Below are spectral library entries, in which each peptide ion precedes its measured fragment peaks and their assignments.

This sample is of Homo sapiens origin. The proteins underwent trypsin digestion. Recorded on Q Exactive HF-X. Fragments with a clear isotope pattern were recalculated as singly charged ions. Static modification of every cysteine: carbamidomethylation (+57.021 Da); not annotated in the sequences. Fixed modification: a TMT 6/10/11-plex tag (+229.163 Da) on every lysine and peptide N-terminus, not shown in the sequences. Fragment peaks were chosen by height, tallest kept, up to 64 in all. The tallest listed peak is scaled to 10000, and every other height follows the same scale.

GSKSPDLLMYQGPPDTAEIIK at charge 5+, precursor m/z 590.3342
101.071   457 Q immonium
102.055   496 E immonium
104.053   725 M immonium
110.071   660
120.081   410
136.076   2825 Y immonium
155.082   695 int. GP
169.134   1368
175.119   433
181.098   294
197.129   911
204.081   438
213.088   326 int. PD
230.171   3032 whole tag
292.130   432 int. YQ
310.140   782 int. PPD
367.162   467 int. GPPD
376.277   5688 y1
393.178   623
411.189   336 int. PPDT
415.288   297
458.330   500
486.325   1946
489.361   4670 y2
518.261   334
592.298   343
602.446   1090 y3
611.269   518 int. PPDTAE
617.362   403
627.324   1545
655.320   1323
682.447   478
691.367   309
716.414   703
726.357   688
730.447   294
731.489   629 b3
797.394   529
818.515   544 b4
912.536   412
926.436   815
1030.596   10000 b6
1043.613   300
1115.652   551 y8
1143.680   6626 b7
1212.708   787 y9
1228.770   1459 a8
1256.765   8496 b8
1317.848   592
1359.807   596 a9
1387.806   4783 b9
1447.894   698
1550.870   1265 b10
1560.977   866
1567.899   651
1650.932   307 a11
1678.929   1179 b11
1692.024   1002
1735.952   2197 b12
1803.052   504
1820.078   353
1921.125   852
1992.165   483
2152.196   307
Certainty: 0.99

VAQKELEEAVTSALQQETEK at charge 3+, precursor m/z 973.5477
110.072   1674
120.081   3833
136.076   1573
173.150   537
213.088   553
217.134   1198
230.171   7769 whole tag
231.098   651
245.129   1289
267.117   534
301.245   582 a1
329.240   980 b1
340.163   1111
343.255   1210
358.213   1140
376.277   3923 y1
400.277   687 b2
503.286   1355
505.320   1118 y2
591.368   1115
606.368   1953 y3
626.373   2729
657.362   646
706.395   765
714.383   622
735.411   1388 y4
807.442   1487
824.474   884
842.442   3521
846.443   555 y5-NH3
863.469   986 y5
863.997   894
907.512   790
944.503   1648
955.527   4292
991.531   952 y6
1014.638   1377 b5
1040.550   819
1091.562   551
1104.613   796 y7
1109.571   2372
1127.582   1527
1127.722   787 b6
1199.648   936
1256.642   1155
1256.764   2002 b7
1274.650   1821
1357.814   894 a8
1363.728   668 y10
1385.809   4917 b8
1428.852   598 a9
1432.950   1209
1456.847   6060 b9
1527.919   564 a10
1555.915   3711 b10
1571.044   1212
1588.072   10000
1638.952   1230 b11-H2O
1656.963   1598 b11
1707.976   914
1743.991   749 b12
1797.023   1989 b13-H2O
2353.476   2690
2762.510   770
Certainty: 0.99